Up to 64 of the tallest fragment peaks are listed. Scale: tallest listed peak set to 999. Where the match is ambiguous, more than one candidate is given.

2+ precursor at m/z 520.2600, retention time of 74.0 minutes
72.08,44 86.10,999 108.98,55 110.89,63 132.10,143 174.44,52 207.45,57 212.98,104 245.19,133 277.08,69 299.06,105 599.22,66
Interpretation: M[Oxidation]EFSGGGLLL
Estimated probability: 0.90
Taxon: Bos taurus | Precursor neutral mass: 1038.505 Da
Ion assignments:
86.10,imm. L/I
132.10,y1
245.19,y2
277.08,b2

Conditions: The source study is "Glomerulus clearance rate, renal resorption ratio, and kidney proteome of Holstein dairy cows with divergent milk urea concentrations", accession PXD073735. Sample species: Bos taurus. Conditions of this sample: strain: German Holstein; material: kidney cortex and medulla; medium: total mixed ration, 15% crude protein. Protease for the digest: trypsin. Acquired on Q Exactive HF.